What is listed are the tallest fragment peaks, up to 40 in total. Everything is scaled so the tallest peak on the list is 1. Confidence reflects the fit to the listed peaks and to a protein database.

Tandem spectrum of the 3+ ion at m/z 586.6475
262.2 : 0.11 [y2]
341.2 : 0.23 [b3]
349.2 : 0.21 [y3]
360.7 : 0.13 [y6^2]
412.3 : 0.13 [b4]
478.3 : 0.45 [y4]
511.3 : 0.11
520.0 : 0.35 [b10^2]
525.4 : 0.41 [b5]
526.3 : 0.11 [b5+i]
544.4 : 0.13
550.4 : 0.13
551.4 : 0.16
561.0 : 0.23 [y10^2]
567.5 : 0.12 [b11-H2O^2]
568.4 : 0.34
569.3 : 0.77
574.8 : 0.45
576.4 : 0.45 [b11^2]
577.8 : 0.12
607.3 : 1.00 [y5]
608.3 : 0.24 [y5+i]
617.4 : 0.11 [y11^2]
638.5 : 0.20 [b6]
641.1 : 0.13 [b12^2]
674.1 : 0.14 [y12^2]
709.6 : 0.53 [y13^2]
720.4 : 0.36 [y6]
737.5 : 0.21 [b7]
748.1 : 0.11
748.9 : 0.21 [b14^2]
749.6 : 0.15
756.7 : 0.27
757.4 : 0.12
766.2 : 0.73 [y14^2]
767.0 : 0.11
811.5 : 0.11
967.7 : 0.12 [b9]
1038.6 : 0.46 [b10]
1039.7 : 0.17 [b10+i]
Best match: NLIAILVDDAIEESSR
Probability: 0.99
Elemental formula: C75H128N20O28; Theoretical neutral mass: 1756.9207 Da; Precursor mass error: -0.0 ppm; Intensity explained: 71%; Measured neutral mass: 1756.921 Da

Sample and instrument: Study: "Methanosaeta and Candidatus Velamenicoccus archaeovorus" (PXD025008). Experimental condition: run type: fraction series; organism: Methanosaeta and Candidatus Velamenicoccus archaeovorus (enrichment culture); material: cells; medium: methanogenic medium with limonene as carbon source; extract: 10 000 S pellet (10kS cells); fraction: gel slice 02. Peptides were generated by digestion with trypsin. These are CID spectra acquired on LTQ Orbitrap Velos. Fragment m/z values are accurate only to about 0.5.